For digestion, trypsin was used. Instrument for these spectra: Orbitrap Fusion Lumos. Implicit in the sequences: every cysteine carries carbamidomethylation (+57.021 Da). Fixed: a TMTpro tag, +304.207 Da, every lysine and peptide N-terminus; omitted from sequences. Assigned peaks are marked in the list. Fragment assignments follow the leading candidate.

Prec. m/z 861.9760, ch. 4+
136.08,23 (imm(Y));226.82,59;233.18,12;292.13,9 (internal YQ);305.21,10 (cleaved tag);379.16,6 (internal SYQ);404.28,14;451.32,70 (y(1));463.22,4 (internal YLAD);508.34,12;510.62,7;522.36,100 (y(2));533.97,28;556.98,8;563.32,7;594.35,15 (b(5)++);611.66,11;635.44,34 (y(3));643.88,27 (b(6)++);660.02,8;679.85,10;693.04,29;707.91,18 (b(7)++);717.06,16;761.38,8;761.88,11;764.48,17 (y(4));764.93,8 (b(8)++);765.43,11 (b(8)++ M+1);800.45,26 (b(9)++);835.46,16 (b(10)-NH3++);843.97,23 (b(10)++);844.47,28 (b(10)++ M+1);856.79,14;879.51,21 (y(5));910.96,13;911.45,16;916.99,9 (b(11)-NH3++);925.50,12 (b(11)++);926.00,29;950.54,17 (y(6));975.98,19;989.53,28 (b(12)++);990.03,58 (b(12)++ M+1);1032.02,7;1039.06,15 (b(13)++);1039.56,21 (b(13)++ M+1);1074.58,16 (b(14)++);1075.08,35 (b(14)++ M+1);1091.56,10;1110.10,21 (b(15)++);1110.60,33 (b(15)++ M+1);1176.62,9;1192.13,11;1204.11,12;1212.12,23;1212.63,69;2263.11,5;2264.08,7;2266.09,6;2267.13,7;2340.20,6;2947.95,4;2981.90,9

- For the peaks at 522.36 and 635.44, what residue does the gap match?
  The distance between the peaks is 113.08, which fits the residue mass of leucine or isoleucine (L/I), 113.08.

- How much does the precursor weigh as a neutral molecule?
  Applying (m/z − 1.00728) × 4 yields 3443.875 Da.

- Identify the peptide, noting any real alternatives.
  {"EGYTKVQNASYQVAAYLADEIAK": "99%"}

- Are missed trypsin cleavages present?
  1 altogether: after K5.